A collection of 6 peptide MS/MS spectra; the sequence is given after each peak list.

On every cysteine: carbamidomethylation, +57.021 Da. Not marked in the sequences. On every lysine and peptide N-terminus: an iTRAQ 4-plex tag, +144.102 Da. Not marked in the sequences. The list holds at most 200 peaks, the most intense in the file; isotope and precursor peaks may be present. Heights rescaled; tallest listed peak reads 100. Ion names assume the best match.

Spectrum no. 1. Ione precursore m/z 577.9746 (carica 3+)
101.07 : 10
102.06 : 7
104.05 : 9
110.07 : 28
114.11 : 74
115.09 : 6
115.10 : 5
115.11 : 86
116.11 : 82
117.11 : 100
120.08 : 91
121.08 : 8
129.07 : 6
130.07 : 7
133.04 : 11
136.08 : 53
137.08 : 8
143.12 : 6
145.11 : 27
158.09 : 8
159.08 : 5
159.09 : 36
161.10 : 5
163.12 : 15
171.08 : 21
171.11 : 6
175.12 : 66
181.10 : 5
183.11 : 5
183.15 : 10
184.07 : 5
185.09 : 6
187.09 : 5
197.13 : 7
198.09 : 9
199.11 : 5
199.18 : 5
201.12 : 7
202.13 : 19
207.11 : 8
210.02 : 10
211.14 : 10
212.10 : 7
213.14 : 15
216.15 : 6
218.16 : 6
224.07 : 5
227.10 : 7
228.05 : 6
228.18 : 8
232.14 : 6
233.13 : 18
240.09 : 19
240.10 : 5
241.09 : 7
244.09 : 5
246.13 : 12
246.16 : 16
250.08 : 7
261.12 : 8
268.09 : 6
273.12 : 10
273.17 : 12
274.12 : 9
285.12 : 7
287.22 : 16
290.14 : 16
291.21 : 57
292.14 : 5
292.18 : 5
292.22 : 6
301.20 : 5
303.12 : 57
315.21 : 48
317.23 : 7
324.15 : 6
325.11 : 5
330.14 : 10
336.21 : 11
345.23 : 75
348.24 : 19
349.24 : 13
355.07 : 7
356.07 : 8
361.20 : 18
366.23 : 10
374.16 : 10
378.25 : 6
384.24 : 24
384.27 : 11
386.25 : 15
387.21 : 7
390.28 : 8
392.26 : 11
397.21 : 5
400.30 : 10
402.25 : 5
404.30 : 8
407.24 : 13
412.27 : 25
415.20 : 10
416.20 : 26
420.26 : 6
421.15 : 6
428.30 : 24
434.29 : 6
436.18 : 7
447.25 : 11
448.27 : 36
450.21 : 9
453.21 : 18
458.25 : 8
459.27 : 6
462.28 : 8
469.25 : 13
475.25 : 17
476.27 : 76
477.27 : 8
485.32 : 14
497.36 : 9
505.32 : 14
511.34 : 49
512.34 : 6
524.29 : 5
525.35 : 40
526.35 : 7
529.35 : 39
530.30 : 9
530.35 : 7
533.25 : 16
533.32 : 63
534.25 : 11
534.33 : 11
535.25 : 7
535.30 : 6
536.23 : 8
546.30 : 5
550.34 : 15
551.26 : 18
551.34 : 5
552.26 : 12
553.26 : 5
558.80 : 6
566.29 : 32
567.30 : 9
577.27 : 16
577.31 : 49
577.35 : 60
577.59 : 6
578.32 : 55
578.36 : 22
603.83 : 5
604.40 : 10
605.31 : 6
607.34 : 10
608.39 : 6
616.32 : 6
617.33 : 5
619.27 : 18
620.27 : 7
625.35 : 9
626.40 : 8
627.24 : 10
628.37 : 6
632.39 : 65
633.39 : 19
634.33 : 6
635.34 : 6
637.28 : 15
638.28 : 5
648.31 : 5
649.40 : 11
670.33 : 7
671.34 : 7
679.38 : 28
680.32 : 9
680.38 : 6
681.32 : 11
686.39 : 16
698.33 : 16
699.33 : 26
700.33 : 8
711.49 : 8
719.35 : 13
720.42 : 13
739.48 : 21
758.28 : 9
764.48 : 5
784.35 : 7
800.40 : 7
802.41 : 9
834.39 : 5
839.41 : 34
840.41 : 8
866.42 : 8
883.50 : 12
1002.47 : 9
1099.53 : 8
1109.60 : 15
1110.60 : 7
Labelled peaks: y1 +R (175.12), y2 +D (290.14), y3 +Y (453.21), y4 +L (566.29), y5 +I (679.38), y6 +C (839.41), y7 +Y (1002.47), y8 +P (1099.53), b1 +Q (273.17), b2 +L (386.25), b3 +F (533.32), b4 +V (632.39), y1-NH3 (158.09), y2-NH3 (273.12), y3-NH3 (436.18), a3 (505.32), a4 (604.40), internal-CIL (387.21), internal-PYC (421.15), immonium Q (101.07), immonium F (120.08), immonium C(cam) (133.04), immonium Y (136.08), tag ion (145.11), reporter ion (114.11), reporter ion (115.10), reporter ion (115.11), reporter ion (116.11), reporter ion (117.11), immonium F 13C (121.08), immonium Y 13C (137.08), b3 13C (534.33), y4 13C (567.30), b4 13C (633.39), y5 13C (680.38), y6 13C (840.41)
Proposed peptides:
- QLFVPYCILYDR selected as M+1: 0.99
Formula: C79[13C]3H123N18[15N]O20S
Bonds covered: 11 of 11
Neutral mass: 1730.902 Da (M+1 peak)

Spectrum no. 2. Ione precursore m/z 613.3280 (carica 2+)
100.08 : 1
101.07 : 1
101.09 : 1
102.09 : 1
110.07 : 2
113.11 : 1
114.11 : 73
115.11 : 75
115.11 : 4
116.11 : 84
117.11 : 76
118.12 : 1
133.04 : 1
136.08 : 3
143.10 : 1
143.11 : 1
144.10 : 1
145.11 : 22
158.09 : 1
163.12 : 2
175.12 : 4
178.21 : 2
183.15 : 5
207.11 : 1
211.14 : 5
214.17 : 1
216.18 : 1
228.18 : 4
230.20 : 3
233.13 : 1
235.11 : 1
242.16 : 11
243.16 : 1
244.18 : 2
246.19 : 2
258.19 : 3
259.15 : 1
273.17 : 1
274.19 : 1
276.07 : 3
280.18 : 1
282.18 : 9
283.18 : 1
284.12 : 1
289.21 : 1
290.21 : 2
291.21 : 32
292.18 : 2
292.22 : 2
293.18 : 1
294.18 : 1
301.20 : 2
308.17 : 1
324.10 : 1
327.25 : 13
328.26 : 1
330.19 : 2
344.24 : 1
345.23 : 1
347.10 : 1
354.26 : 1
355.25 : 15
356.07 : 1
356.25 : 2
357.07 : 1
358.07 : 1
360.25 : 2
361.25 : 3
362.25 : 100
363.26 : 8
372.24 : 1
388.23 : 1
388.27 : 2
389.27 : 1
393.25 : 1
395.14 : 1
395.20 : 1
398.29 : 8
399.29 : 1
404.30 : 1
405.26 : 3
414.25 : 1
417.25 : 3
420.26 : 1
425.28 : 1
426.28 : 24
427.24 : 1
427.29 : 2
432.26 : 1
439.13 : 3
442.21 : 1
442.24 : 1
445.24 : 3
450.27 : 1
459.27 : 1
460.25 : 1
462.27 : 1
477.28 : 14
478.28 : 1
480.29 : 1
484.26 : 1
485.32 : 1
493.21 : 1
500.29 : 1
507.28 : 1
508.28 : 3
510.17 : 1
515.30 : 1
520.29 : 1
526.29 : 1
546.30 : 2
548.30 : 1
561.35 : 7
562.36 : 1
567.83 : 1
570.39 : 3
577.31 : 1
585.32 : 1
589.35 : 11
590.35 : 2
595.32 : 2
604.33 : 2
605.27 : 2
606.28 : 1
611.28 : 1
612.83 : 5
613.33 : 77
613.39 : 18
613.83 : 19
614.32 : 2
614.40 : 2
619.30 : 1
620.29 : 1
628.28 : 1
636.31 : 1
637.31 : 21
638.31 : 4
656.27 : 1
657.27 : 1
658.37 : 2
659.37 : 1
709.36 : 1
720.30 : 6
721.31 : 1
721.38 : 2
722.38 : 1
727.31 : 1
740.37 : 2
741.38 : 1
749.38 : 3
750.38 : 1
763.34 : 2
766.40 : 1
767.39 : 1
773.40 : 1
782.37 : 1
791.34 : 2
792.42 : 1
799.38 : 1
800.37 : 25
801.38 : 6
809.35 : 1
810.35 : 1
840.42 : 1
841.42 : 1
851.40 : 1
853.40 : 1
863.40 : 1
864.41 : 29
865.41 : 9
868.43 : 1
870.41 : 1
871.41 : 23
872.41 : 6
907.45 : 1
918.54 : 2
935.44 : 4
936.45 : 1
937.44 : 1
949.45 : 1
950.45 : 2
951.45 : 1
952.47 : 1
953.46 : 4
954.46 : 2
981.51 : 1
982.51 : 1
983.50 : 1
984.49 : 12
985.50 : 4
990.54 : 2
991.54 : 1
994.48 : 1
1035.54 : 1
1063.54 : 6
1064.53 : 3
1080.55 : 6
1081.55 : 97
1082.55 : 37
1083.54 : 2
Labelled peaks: y1 +K (291.21), y2 +A (362.25), y3 +D (477.28), y4 +C (637.31), y5 +Y (800.37), y6 +A (871.41), y7 +L (984.49), b1 +P (242.16), b2 +L (355.25), b3 +A (426.28), b4 +Y (589.35), b5 +C (749.38), b6 +D (864.41), b7 +A (935.44), y1-NH3 (274.19), y2-H2O (344.24), y2-NH3 (345.23), y3-H2O (459.27), y3-NH3 (460.25), y4-H2O (619.30), y4-NH3 (620.29), y5-H2O (782.37), y6-H2O (853.40), a1 (214.17), a2 (327.25), a3 (398.29), a4 (561.35), a5 (721.38), a7 (907.45), parent-H2O++ (604.33), parent++ (613.33), internal-AY-CO (207.11), internal-AY (235.11), internal-CD (276.07), internal-YC (324.10), internal-CDA (347.10), internal-AYC (395.14), internal-YCD (439.13), internal-AYCD (510.17), immonium C(cam) (133.04), immonium Y (136.08), tag ion (145.11), reporter ion (114.11), reporter ion (115.11), reporter ion (115.11), reporter ion (116.11), reporter ion (117.11), reporter ion 13C (118.12), b1 13C (243.16), y1 13C (292.22), a2 13C (328.26), b2 13C (356.25), y2 13C (363.26), a3 13C (399.29), b3 13C (427.29), y3 13C (478.28), a4 13C (562.36), b4 13C (590.35), parent++ 13C (613.83), y4 13C (638.31), a5 13C (722.38), b5 13C (750.38), y5 13C (801.38), b6 13C (865.41), y6 13C (872.41), b7 13C (936.45), y7 13C (985.50)
Proposed peptides:
- PLAYCDAK: 0.99
Formula: C49[13C]6H88N12[15N]2O15S
Bonds covered: 7 of 7
Neutral mass: 1224.641 Da

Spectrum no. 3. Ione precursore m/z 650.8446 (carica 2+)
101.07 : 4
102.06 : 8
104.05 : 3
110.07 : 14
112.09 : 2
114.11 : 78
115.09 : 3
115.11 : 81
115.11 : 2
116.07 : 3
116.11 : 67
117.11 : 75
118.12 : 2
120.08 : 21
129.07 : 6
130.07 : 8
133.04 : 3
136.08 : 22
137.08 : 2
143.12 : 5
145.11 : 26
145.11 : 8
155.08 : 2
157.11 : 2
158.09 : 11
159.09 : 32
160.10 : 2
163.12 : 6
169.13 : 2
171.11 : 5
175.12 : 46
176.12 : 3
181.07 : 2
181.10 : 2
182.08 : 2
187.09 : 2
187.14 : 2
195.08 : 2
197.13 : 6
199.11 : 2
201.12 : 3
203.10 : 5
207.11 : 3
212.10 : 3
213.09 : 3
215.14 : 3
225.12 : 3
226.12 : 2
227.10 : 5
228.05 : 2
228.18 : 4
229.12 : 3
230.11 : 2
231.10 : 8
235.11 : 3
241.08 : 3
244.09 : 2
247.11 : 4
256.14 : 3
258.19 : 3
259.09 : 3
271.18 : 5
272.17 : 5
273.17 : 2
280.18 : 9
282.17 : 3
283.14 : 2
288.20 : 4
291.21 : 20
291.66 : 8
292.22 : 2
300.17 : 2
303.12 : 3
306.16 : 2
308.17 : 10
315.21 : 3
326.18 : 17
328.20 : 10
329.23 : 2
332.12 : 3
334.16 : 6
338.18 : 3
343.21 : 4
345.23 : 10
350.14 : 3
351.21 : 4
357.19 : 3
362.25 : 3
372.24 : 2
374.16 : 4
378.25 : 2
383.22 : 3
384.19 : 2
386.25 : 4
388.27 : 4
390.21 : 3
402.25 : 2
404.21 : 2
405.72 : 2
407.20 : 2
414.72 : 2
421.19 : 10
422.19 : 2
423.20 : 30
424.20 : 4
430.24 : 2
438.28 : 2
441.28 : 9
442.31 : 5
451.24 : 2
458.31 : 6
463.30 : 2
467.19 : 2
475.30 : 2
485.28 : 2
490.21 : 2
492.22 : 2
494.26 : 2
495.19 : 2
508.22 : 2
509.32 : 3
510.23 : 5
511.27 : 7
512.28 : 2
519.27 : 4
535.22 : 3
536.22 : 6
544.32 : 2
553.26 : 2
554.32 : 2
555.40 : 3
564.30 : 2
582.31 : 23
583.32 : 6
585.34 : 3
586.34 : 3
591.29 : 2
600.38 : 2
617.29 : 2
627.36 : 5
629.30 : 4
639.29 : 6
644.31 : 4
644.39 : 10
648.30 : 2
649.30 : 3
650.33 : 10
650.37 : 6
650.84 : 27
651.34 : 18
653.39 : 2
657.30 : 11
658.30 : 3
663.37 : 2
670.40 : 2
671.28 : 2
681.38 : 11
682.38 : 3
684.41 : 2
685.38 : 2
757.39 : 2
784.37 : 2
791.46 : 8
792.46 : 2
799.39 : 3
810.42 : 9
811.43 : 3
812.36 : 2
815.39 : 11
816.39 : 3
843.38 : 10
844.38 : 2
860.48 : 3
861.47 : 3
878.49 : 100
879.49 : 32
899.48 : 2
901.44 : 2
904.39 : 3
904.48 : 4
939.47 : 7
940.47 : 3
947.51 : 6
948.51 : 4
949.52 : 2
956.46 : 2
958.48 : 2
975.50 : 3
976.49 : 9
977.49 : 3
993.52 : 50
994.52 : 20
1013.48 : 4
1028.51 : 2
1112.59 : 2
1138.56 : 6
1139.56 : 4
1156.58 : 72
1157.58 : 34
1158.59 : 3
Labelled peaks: y1 +R (175.12), y2 +L (288.20), y3 +G (345.23), y4 +I (458.31), y5 +W (644.39), y6 +F (791.46), y7 +S (878.49), y8 +N[Deamidated] (993.52), b1 +Y (308.17), b2 +N[Deamidated] (423.20), b3 +S (510.23), b4 +F (657.30), b5 +W (843.38), b6 +I (956.46), b7 +G (1013.48), y1-H2O (157.11), y1-NH3 (158.09), y2-NH3 (271.18), y3-NH3 (328.20), y4-NH3 (441.28), y5-NH3 (627.36), y7-H2O (860.48), y7-NH3 (861.47), y8-H2O (975.50), y8-NH3 (976.49), b3-H2O (492.22), b4-H2O (639.29), a1 (280.18), a4 (629.30), a5 (815.39), parent++ (650.84), internal-IG-CO (143.12), internal-IG (171.11), internal-SF-CO (207.11), internal-SF (235.11), internal-WI-CO (272.17), internal-WI (300.17), internal-FW-CO (306.16), internal-N[Deamidated]SF-H2O (332.12), internal-FW (334.16), internal-N[Deamidated]SF (350.14), internal-WIG (357.19), internal-SFW (421.19), internal-N[Deamidated]SFW (536.22), immonium R-NH3 (112.09), immonium F (120.08), immonium Y (136.08), immonium W (159.09), tag ion (145.11), reporter ion (114.11), reporter ion (115.11), reporter ion (115.11), reporter ion (116.11), reporter ion (117.11), reporter ion 13C (118.12), immonium Y 13C (137.08), immonium W 13C (160.10), y1 13C (176.12), internal-SFW 13C (422.19), b2 13C (424.20), parent++ 13C (651.34), b4 13C (658.30), y6 13C (792.46), a5 13C (816.39), b5 13C (844.38), y7 13C (879.49), y8-NH3 13C (977.49), y8 13C (994.52)
Proposed peptides:
- YN[Deamidated]SFWIGLR: 0.99
Formula: C60[13C]3H89N14[15N]O15
Bonds covered: 8 of 8
Neutral mass: 1299.675 Da

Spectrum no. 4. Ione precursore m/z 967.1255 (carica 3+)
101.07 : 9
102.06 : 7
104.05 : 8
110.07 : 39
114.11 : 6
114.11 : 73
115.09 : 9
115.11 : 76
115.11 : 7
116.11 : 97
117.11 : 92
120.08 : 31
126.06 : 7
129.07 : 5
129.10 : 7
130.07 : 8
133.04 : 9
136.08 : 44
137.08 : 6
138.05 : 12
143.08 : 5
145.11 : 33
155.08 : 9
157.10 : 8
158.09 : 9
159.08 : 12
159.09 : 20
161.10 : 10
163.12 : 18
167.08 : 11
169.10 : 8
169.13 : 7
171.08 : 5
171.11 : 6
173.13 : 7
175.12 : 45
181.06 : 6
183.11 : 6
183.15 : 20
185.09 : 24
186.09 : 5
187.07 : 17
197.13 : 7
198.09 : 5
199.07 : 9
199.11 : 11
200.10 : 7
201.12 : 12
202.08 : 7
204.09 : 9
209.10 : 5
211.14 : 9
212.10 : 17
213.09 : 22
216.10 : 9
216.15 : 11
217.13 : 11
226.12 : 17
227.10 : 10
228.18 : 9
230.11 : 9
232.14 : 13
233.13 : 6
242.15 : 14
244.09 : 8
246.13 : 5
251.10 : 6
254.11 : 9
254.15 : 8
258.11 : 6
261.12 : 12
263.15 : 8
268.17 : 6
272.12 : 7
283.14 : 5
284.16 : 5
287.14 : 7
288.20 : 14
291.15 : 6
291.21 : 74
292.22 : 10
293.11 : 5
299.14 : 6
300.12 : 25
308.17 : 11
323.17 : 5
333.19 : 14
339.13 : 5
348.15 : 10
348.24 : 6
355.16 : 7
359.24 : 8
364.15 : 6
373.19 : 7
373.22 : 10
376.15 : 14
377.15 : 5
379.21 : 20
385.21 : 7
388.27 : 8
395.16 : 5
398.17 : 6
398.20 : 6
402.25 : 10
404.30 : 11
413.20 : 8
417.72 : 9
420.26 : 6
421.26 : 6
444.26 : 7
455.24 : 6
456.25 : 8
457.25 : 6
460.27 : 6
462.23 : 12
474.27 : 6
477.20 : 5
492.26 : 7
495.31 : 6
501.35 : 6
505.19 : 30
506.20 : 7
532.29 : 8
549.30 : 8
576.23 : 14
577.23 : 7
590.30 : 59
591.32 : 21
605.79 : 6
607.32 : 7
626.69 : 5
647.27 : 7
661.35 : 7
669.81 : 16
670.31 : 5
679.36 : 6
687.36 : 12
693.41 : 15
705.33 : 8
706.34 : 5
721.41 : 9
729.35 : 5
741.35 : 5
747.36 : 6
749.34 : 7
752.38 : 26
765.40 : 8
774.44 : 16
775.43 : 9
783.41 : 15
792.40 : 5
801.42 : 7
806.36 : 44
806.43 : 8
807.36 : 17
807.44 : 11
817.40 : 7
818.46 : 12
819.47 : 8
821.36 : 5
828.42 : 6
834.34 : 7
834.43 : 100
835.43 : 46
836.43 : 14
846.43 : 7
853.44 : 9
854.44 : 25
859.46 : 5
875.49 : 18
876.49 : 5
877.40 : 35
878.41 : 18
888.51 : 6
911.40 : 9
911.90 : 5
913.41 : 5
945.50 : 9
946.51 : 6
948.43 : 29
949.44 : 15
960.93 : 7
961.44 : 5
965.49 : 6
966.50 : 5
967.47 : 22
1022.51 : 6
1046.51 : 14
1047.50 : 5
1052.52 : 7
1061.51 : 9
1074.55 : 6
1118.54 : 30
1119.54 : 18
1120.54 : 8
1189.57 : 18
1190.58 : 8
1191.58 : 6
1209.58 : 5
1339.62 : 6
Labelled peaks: y1 +R (175.12), y3 +TG (333.19), y4 +E (462.23), y7 +SAE (749.34), y8 +G (806.36), y9 +A (877.40), y10 +A (948.43), y11 +L (1061.51), y12 +G (1118.54), y13 +A (1189.57), b1 +S (232.14), b2 +F (379.21), b4 +PN (590.30), b5 +P (687.36), b6 +F (834.43), b8 +PD (1046.51), b9 +Y (1209.58), y1-NH3 (158.09), y5-H2O++ (287.14), b6-NH3 (817.40), a6 (806.43), internal-AGS-H2O (198.09), internal-AAG (200.10), internal-AAS-H2O (212.10), internal-AGS (216.10), internal-AAS (230.11), internal-AGL (242.15), internal-EAA-H2O (254.11), internal-EAA (272.12), internal-YEA (364.15), internal-PDY (376.15), internal-PDYE (505.19), internal-PDYEA (576.23), internal-PDYEAA (647.27), immonium E (102.06), immonium F (120.08), immonium Y (136.08), tag ion (145.11), reporter ion (114.11), reporter ion (114.11), reporter ion (115.11), reporter ion (115.11), reporter ion (116.11), reporter ion (117.11), immonium Y 13C (137.08), internal-PDY 13C (377.15), internal-PDYE 13C (506.20), internal-PDYEA 13C (577.23), y8 13C (807.36), a6 13C (807.44), b6 13C (835.43), b6 13C2 (836.43), y9 13C (878.41), y10 13C (949.44), y12 13C (1119.54), y12 13C2 (1120.54), y13 13C (1190.58), y13 13C2 (1191.58)
Proposed peptides:
- SFPNPFPDYEAAASAAGLAAGSAEETGR selected as M+1: 0.99
Formula: C124[13C]3H188N33[15N]O44
Bonds covered: 17 of 27
Neutral mass: 2898.355 Da (M+1 peak)

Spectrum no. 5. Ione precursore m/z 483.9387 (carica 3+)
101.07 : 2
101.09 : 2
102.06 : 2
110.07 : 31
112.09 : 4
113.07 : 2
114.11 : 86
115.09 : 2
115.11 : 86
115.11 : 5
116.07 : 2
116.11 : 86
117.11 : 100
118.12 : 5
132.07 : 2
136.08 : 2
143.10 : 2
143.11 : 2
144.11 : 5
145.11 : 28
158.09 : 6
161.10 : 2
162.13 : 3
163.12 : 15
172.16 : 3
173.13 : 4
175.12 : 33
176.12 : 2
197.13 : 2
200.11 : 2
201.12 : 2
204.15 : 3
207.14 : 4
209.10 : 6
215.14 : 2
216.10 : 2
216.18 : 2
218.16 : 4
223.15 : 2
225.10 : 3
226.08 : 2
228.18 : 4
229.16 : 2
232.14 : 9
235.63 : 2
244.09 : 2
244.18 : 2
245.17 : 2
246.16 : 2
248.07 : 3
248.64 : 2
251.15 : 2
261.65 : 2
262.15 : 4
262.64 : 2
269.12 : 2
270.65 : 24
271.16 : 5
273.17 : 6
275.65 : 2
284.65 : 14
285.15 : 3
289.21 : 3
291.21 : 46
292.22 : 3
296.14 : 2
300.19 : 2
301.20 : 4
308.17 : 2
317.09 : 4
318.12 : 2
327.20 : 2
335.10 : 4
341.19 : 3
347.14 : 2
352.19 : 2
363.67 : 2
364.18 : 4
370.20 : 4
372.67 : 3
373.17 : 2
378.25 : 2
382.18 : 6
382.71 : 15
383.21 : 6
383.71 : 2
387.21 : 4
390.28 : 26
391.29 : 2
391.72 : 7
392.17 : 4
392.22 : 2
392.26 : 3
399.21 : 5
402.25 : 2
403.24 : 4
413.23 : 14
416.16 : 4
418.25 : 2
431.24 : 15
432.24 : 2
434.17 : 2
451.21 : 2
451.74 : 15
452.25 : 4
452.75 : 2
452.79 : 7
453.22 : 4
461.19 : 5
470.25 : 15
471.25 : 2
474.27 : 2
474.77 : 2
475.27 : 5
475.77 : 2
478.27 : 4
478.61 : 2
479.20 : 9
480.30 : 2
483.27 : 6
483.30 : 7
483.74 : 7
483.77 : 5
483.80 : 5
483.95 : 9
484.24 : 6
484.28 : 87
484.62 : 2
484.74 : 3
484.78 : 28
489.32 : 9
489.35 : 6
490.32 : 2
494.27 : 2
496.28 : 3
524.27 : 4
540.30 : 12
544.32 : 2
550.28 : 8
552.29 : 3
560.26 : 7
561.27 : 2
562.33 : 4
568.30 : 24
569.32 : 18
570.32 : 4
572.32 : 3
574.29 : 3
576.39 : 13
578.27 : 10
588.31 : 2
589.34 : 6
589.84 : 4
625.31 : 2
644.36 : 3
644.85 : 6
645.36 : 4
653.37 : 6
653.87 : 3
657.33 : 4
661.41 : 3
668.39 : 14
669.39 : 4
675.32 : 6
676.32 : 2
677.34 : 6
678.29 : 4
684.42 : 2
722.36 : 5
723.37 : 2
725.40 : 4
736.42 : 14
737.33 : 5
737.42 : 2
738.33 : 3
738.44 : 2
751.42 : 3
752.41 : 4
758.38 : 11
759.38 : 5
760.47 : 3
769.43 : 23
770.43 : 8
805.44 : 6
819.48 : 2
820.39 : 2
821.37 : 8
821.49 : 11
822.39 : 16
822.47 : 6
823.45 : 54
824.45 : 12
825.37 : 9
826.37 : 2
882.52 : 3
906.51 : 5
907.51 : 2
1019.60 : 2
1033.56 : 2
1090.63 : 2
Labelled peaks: y1 +R (175.12), y2 +S (262.15), y3 +H (399.21), y3++ (200.11), y4 +A (470.25), y4++ (235.63), y5 +V (569.32), y6 +V (668.39), y7 +T (769.43), y8 +I (882.52), b1 +Q (273.17), b3 +GT (431.24), b4 +H (568.30), b4++ (284.65), b5++ +I (341.19), b6++ +T (391.72), y1-NH3 (158.09), y3-NH3 (382.18), y4-NH3 (453.22), y5-NH3 (552.29), y7-H2O (751.42), y7-NH3 (752.41), b3-H2O (413.23), b4-H2O (550.28), b4-H2O++ (275.65), b6-H2O++ (382.71), a1 (245.17), a3 (403.24), a4 (540.30), parent++ (725.40), internal-GTH (296.14), internal-TVV (300.19), internal-VAH (308.17), immonium Q (101.07), immonium H (110.07), immonium R-NH3 (112.09), tag ion (145.11), reporter ion (114.11), reporter ion (115.11), reporter ion (115.11), reporter ion (116.11), reporter ion (117.11), reporter ion 13C (118.12), y1 13C (176.12), b4++ 13C (285.15), b6-H2O++ 13C (383.21), b6-H2O++ 13C2 (383.71), b6++ 13C (392.22), b3 13C (432.24), y4 13C (471.25), y5 13C (570.32), y6 13C (669.39), y7 13C (770.43)
Proposed peptides:
- QGTHITVVAHSR: 0.99
Formula: C59[13C]3H104N21[15N]O18
Bonds covered: 10 of 11
Neutral mass: 1448.794 Da

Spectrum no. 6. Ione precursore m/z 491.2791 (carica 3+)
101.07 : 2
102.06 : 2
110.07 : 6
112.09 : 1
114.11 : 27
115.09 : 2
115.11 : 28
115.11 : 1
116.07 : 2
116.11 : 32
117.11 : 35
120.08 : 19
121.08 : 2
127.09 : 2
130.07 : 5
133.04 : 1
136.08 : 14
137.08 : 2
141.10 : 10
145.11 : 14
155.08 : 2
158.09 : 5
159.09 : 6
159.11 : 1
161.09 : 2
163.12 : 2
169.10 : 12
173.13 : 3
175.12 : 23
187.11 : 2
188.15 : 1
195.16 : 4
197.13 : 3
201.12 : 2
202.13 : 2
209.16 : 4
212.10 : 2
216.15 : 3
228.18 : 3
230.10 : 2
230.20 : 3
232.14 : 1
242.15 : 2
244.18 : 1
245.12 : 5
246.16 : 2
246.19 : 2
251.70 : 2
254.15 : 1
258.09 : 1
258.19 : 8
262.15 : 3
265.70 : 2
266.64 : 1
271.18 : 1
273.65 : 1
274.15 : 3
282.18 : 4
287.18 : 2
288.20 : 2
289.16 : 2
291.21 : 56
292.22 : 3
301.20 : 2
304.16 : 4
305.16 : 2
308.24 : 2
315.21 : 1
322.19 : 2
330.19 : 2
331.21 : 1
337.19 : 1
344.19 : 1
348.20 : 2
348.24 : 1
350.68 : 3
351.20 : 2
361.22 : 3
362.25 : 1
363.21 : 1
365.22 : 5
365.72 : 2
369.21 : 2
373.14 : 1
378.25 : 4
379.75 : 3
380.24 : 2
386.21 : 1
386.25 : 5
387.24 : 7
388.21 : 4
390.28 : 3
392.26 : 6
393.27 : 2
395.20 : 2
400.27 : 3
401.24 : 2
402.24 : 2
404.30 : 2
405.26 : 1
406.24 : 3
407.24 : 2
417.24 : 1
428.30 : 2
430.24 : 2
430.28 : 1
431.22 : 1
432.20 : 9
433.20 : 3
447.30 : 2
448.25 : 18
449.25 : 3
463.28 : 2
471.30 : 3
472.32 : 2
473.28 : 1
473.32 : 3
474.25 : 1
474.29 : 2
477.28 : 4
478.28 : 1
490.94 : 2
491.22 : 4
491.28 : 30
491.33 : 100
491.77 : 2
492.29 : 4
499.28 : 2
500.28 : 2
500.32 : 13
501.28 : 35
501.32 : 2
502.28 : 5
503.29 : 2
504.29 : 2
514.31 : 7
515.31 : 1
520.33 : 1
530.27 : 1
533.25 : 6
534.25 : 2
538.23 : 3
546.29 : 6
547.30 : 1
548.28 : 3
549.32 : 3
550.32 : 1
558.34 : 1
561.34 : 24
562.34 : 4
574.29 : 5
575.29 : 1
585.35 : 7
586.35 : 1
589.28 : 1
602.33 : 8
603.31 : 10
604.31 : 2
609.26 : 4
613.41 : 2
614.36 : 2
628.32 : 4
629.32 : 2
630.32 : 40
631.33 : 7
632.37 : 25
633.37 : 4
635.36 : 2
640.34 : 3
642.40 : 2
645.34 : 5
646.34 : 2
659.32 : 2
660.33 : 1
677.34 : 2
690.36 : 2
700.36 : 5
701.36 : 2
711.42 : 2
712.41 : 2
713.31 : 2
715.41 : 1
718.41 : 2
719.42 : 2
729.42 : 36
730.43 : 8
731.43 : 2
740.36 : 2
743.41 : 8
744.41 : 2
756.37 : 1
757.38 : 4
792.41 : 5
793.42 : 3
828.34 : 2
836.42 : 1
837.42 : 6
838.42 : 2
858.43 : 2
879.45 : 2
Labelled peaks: y1 +R (175.12), y2 +S (262.15), y3 +V (361.22), y4 +S (448.25), y5 +L (561.34), y6 +A (632.37), y7 +P (729.42), y7++ (365.22), b1 +I (258.19), b2 +Q (386.25), b3 +D (501.28), b4 +E (630.32), b5 +I (743.41), y1-NH3 (158.09), y2-NH3 (245.12), y3-NH3 (344.19), y4-H2O (430.24), y4-NH3 (431.22), y6-H2O (614.36), y7-H2O (711.42), y7-NH3 (712.41), y9-H2O++ (477.28), a1 (230.20), a3 (473.28), a4 (602.33), a5 (715.41), parent+++ (491.28), internal-IPA (282.18), internal-PALS (369.21), internal-QDE (373.14), immonium Q (101.07), immonium E (102.06), immonium R-NH3 (112.09), tag ion (145.11), reporter ion (114.11), reporter ion (115.11), reporter ion (115.11), reporter ion (116.11), reporter ion (117.11), y7++ 13C (365.72), y4 13C (449.25), b3 13C (502.28), y5 13C (562.34), b4 13C (631.33), y6 13C (633.37), y7 13C (730.43), y7 13C2 (731.43), b5 13C (744.41)
Proposed peptides:
- IQDEIPALSVSR: 0.99
Formula: C61[13C]3H110N17[15N]O21
Bonds covered: 11 of 11
Neutral mass: 1470.815 Da

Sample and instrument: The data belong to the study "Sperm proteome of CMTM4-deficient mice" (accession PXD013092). Taxon: Mus musculus. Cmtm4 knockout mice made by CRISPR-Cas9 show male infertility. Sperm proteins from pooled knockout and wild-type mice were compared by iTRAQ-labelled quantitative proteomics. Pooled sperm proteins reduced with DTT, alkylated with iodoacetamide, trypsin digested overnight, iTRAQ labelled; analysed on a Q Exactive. Sample details: material: sperm; itraq mix: Cmtm4 knockout and wild type. Proteins were digested with trypsin. Measured on Q Exactive.